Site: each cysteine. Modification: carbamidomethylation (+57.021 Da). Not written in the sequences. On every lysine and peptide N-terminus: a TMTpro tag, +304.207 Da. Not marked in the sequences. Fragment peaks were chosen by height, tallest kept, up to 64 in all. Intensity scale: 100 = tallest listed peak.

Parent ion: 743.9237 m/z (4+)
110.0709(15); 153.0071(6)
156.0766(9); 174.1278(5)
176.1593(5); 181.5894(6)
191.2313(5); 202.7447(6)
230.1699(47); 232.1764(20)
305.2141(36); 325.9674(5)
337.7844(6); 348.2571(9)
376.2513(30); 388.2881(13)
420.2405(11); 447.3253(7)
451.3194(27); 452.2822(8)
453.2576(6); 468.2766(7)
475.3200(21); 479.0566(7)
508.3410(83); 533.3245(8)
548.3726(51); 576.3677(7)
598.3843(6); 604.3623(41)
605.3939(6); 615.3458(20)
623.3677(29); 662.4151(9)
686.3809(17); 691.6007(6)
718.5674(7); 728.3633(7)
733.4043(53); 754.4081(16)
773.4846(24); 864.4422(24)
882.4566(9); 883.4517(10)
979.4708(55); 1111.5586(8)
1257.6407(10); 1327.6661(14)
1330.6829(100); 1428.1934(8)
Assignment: DLAETNNQHQQALKPQPK (0.99)
Mods: only the fixed ones
Theoretical neutral mass: 2971.6661 Da
Share of listed intensity explained: 31%
Backbone bonds with an ion: 9 of 17
From protein: Golgi membrane protein 1 (Golm1, Q91XA2)
Species: Mus musculus
Precursor neutral mass: 2971.666 Da
Order not shown by the fragments: T5-H9, Q11-K14, P15-Q16
Assigned peaks:
imm. H 110.0709
cleaved tag 305.2141
b1 420.2405
y1 451.3194
b2 533.3245
y2 548.3726
a3 576.3677
b3 604.3623
b10++ 728.3633
b4 733.4043
y4 773.4846
b9 1327.6661

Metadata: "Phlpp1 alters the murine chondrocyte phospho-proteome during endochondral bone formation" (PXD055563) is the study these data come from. The sample is from Mus musculus. Conditions of this sample: material: chondrocytes; extract: total protein (unenriched); fraction: 06. Proteolytic enzyme: trypsin. The mass spectrometer used for acquisition was Orbitrap Fusion Lumos.